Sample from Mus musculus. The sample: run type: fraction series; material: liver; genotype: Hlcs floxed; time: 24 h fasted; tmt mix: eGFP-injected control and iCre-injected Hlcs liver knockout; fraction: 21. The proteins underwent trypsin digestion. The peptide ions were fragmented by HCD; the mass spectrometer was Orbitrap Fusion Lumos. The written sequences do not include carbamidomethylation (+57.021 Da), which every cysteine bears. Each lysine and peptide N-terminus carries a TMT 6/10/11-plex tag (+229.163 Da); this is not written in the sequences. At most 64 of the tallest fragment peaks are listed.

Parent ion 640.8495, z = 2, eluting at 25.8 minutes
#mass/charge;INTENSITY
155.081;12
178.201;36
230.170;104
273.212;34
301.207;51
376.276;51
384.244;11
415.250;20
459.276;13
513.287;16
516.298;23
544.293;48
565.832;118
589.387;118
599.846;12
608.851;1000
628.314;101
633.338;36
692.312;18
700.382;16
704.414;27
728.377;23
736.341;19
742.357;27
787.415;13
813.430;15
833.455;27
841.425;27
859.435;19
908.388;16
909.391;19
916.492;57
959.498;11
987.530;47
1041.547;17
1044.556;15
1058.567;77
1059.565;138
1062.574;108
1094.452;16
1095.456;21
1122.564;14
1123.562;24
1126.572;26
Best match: AM(+15.99)EDGGVK
Posterior probability: 90%
Other candidates: n/a
PTMs: oxidation on M2 | Elemental formula: C48[13C]8H95N11[15N]2O18S | Theoretical neutral mass: 1279.6848 Da | Backbone bonds with an ion: 5 of 7 | Neutral mass: 1279.684 Da
Peak identities: intact tag at 230.170 | a1 at 273.212 | b1 at 301.207 | y1 at 376.276 | b2-CH4SO at 384.244 | b3-CH4SO at 513.287 | y4 at 589.387 | p-CH4SO^2+ at 608.851 | b4-CH4SO at 628.314 | b4 at 692.312 | y5 at 704.414 | b6-CH4SO at 742.357 | y6 at 833.455 | b7-CH4SO at 841.425 | y7-CH4SO at 916.492